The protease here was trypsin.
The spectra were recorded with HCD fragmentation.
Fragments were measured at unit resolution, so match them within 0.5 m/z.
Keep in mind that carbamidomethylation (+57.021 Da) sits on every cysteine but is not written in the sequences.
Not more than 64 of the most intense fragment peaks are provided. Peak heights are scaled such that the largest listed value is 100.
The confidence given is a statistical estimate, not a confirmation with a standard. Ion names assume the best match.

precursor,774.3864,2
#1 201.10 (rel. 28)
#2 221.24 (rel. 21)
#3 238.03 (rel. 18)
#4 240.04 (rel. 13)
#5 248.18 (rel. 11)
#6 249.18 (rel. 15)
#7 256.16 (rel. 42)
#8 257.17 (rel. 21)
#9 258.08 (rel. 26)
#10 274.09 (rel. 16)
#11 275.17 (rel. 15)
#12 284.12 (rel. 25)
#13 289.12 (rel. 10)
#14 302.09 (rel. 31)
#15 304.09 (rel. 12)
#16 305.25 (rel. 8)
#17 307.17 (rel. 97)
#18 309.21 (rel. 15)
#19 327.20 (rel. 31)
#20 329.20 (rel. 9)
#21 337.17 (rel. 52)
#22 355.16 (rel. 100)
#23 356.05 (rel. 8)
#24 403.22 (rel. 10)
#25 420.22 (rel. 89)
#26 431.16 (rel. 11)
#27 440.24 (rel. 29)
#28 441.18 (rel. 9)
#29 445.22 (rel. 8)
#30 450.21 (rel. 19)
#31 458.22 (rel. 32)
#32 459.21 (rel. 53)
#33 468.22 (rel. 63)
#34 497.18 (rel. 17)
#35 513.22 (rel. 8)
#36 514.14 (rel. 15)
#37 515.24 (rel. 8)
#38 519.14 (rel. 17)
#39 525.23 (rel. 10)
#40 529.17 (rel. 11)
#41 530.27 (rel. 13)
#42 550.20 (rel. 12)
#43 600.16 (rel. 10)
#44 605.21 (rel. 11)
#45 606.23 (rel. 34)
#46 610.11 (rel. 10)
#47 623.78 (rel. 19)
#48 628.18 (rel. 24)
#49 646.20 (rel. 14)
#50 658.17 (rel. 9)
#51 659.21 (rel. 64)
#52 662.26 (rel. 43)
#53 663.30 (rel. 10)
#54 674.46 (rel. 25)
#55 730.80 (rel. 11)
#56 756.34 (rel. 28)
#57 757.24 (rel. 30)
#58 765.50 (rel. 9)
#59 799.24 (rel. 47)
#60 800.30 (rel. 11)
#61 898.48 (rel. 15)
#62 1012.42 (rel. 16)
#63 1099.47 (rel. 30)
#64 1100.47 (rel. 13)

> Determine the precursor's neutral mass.
From (m/z − 1.00728) × 2 we get 1546.758 Da.

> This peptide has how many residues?
The peptide is 14 residues long.

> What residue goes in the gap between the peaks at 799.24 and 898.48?
The observed gap, 99.24, agrees with the residue mass of valine (V), 99.07.

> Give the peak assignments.
445.22 [y4]; 605.21 [y5 +C]; 662.26 [y6 +G]; 799.24 [y7 +H]; 898.48 [y8 +V]; 1012.42 [y9 +N]; 1099.47 [y10 +S]; 550.20 [y10^2]; 623.78 [y11^2 +F]; 674.46 [y12^2 +T]; 730.80 [y13^2 +L]; 201.10 [b2 +SL]; 302.09 [b3 +T]; 258.08 [y2-NH3]; 284.12 [b3-H2O]; 431.16 [b4-H2O]; 274.09 [a3]; 765.50 [parent-H2O^2]; 663.30 [y6 13C]; 800.30 [y7 13C]; 1100.47 [y10 13C]

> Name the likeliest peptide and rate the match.
- SLTFSNVHGCGLQK, 0.99

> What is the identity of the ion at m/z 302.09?
The signal at m/z 302.09 corresponds to b3, namely the first 3 residues (SLT), charge 1+.

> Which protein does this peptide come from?
Nitrogen regulatory PII-like protein (nrgB, Q07428), residues 31 to 44.

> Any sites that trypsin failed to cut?
Count: 0.

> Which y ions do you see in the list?
y4, y5, y6, y7, y8, y9, y10, y11, y12 and y13.